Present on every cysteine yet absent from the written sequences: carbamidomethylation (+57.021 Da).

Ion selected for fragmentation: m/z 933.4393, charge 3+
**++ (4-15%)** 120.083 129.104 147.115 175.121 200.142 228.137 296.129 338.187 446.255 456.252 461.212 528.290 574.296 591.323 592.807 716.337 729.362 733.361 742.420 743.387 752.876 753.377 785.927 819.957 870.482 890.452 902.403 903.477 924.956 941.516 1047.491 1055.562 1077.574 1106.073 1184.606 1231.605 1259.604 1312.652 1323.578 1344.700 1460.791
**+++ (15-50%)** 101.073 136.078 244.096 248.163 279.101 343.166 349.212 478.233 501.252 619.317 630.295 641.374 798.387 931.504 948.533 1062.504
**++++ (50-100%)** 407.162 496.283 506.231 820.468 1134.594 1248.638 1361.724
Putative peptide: LREEITQANEQYNM(ox)GDFLEYYR
How sure: very high, 99%
Other candidates: nothing close
Formula: C122H180N32O42S | Error: +11.0 ppm | Intensity explained: 23% | Cleavages seen: 15 of 21 | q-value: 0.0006 | Precursor neutral mass: 2797.296 Da | Stretches of unproven order: L1-E4, Q11-Y12, N13-M14, G15-D16
What each peak is: immonium Q (101.073); immonium F (120.083); immonium Y (136.078); y1 (175.121); y2 (338.187); y3 (501.252); b4 (528.290); b10^2 (592.807); y4 (630.295); b5 (641.374); b12-18^2 (729.362); b6 (742.420); y5 (743.387); b7 (870.482); y6 (890.452); b8 (941.516); b9 (1055.562); y8 (1062.504); b10 (1184.606); y10 (1323.578)

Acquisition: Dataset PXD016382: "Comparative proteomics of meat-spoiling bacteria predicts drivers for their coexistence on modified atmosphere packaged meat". The sample: material: bacterial cells; medium: meat simulation medium; time: exponential growth phase. The protease here was trypsin. Measured on Q Exactive HF-X (HCD).